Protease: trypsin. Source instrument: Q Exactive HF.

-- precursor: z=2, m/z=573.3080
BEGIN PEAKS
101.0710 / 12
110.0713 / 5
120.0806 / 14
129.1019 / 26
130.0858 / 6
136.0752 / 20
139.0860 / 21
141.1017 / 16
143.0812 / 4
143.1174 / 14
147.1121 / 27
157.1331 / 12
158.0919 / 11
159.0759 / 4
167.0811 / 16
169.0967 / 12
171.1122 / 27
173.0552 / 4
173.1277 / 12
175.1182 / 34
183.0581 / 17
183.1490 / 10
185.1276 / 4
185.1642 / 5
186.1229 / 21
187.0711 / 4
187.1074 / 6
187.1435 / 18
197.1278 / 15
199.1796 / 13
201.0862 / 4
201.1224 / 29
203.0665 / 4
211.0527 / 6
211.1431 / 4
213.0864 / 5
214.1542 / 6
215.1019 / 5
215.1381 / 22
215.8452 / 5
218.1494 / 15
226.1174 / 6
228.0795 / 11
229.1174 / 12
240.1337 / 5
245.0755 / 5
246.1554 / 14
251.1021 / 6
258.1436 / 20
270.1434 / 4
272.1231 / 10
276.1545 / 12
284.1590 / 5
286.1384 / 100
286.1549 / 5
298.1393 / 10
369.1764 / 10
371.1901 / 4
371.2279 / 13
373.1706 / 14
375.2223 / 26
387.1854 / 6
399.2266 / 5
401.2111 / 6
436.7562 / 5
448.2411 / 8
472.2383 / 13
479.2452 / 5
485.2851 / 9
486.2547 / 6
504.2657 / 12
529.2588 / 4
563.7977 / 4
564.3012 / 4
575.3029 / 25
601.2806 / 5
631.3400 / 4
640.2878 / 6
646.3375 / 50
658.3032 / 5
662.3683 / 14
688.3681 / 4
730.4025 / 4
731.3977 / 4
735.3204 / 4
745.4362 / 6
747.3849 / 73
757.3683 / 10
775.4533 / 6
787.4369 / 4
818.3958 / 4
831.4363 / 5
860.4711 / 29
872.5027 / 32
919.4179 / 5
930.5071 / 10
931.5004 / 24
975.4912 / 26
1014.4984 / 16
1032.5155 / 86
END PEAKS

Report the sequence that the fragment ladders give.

The precursor at m/z 573.3080 with charge 2+ has a neutral mass of 1144.601 Da.

Beginning at water plus a proton (19.018), read the y ions from the C-terminus:
y1 147.1121: +128.0943 = K
y2 276.1545: +129.0424 = E
y3 375.2223: +99.0678 = V
y4 504.2657: +129.0434 = E
y5 575.3029: +71.0372 = A
y6 646.3375: +71.0346 = A
y7 747.3849: +101.0474 = T
y8 860.4711: +113.0862 = L/I
y9 975.4912: +115.0201 = D
y10 1032.5155: +57.0243 = G
Step from the final y ion to the whole peptide (MH+): 113.09 = L/I

The b ions, taken from the N-terminus, build up from a proton (1.007):
b2 171.1122: +170.1049 = tentatively A + V, or G + L/I, order unknown
b3 286.1384: +115.0262 = D
b4 399.2266: +113.0882 = L/I

It matches IGDLTAAEVEK, which is 1144.598 Da by calculation. The ladders do not distinguish L from I.

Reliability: confident, 99%
Fragment matches: 129.1019 (y1-H2O), 130.0858 (y1-NH3), 143.0812 (int AA), 143.1174 (a2), 147.1121 (y1), 171.1122 (b2), 173.0552 (int GD), 187.1435 (int LT-CO), 197.1278 (int LT-H2O), 201.0862 (int AE), 201.1224 (int DL-CO), 215.1381 (int LT), 229.1174 (int DL), 258.1436 (a3), 272.1231 (int AAE), 276.1545 (y2), 286.1384 (b3), 371.1901 (int AAEV), 371.2279 (a4), 373.1706 (int TAAE), 375.2223 (y3), 387.1854 (int GDLT), 399.2266 (b4), 479.2452 (y9-H2O^2+), 486.2547 (y4-H2O), 504.2657 (y4), 564.3012 (precursor-H2O^2+), 575.3029 (y5), 646.3375 (y6), 747.3849 (y7), 860.4711 (y8), 975.4912 (y9), 1014.4984 (y10-H2O), 1032.5155 (y10)